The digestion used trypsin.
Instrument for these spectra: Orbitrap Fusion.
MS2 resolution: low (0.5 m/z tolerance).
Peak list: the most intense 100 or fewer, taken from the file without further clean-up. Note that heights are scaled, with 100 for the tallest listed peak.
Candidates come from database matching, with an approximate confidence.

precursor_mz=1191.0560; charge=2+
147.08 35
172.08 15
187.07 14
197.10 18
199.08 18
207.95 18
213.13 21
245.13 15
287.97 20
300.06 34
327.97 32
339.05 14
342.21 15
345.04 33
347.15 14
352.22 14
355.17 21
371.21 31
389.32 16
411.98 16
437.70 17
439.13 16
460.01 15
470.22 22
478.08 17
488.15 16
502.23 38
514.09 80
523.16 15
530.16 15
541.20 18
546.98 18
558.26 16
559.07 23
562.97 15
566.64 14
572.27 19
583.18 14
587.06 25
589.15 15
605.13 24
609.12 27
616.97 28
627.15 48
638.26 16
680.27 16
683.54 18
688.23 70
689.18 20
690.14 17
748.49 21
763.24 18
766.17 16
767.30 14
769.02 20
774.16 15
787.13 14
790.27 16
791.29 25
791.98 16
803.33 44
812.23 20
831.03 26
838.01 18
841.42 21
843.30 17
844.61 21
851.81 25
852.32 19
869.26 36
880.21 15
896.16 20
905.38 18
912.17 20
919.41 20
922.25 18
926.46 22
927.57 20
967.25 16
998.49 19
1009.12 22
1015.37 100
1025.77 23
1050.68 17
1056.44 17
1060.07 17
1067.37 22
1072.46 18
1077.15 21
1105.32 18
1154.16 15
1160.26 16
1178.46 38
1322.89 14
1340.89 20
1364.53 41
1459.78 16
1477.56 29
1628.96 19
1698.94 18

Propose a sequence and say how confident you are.
TMSEGVGELIGEYPDDGEIELK (99%)

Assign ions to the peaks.
147.08: y1+ +K, 502.23: y4+ +IEL, 688.23: y6+ +GE, 803.33: y7+ +D, 1015.37: y9+ +PD, 1178.46: y10+ +Y, 1364.53: y12+ +GE, 1477.56: y13+ +I, 605.13: b6+, 791.29: b8+ +GE, 488.15: b5-H2O+, 1056.44: b11-H2O+, 478.08: a5+, 763.24: a8+, 689.18: y6+ isotope

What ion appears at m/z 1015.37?
mz=1015.37; ion=y9+; description=the last 9 residues (PDDGEIELK), charge 1+

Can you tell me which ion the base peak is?
m/z 1015.37 is identified as y9+, representing the last 9 residues (PDDGEIELK), charge 1+.